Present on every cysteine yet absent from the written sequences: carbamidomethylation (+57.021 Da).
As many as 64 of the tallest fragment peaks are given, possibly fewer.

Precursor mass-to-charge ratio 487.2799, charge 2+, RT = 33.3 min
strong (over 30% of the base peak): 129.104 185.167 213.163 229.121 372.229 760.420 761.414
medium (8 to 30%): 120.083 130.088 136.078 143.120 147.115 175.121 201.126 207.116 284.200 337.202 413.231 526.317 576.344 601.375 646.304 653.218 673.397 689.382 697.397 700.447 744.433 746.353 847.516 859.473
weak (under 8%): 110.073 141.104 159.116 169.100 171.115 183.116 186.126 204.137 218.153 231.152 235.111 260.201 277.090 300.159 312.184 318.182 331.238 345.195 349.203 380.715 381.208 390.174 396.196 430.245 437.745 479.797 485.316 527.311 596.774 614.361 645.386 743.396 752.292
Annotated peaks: 147.12 (y1); 204.14 (y2); 372.23 (y4); 485.32 (y5); 614.36 (y6); 437.75 (y8++); 213.16 (b2); 129.10 (y1-H2O); 130.09 (y1-NH3); 186.13 (y2-H2O); 697.40 (y7-CH4SO); 185.17 (a2); 390.17 (IM[Oxidation]E internal)
Possible sequences:
- VIM[Oxidation]EIPAGK (confident)
Modified residues: oxidation on M3
Elemental formula: C43H76N10O13S
Bonds covered: 7 of 8
Measured neutral mass: 972.545 Da

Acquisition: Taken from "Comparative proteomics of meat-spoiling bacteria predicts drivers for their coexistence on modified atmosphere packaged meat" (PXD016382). Recorded for this sample: material: bacterial cells; medium: meat simulation medium; time: exponential growth phase. Digestion was done with trypsin. The instrument in this experiment was Q Exactive HF-X; ions were fragmented by HCD.